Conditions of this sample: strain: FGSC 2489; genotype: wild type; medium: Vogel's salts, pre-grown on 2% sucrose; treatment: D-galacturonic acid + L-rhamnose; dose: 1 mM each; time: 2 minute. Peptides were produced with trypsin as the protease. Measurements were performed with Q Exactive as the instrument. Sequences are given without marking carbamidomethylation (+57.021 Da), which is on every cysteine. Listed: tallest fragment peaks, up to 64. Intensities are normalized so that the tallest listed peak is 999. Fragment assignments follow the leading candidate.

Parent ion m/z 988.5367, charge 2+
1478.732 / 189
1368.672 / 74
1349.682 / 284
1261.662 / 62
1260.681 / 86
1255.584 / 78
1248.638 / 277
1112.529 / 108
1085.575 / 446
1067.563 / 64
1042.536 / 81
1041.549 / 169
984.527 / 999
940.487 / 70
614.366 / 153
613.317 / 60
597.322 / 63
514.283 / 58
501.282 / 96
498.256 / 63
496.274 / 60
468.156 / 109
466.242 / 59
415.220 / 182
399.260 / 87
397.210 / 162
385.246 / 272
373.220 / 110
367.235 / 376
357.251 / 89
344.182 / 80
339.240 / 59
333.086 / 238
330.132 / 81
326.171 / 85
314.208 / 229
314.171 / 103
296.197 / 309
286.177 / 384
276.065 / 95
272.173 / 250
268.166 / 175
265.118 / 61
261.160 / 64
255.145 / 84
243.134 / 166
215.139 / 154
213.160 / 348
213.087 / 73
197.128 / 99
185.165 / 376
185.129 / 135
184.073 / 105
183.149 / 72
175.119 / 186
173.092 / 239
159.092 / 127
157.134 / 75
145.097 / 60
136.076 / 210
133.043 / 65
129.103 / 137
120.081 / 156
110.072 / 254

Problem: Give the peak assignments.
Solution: y1+ +R (175.119) | y2+ +P (272.173) | y3+ +T (373.220) | y4+ +Q (501.282) | y5+ +L (614.366) | y8+ +PSW (984.527) | y9+ +T (1085.575) | y10+ +Y (1248.638) | y11+ +T (1349.682) | y12+ +E (1478.732) | b2+ +VI (213.160) | b3+ +T (314.208) | b4+ +A (385.246) | y2-NH3+ (255.145) | y9-H2O+ (1067.563) | b3-H2O+ (296.197) | b4-H2O+ (367.235) | a2+ (185.165) | a4+ (357.251) | int. TA-CO (145.097) | int. AL-CO (157.134) | int. TA (173.092) | int. AL (185.129) | int. IT-H2O (197.128) | int. IT (215.139) | int. LE (243.134) | int. TY (265.118) | int. ITA-H2O (268.166) | int. ITA (286.177) | int. ALE (314.171) | int. LET-H2O (326.171) | int. LET (344.182) | int. ITAL (399.260) | int. TALE (415.220) | immonium Y (136.076) | immonium W (159.092)

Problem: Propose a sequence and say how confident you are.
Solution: VITALETYTPSWLQTPR
Confidence: probable, 90%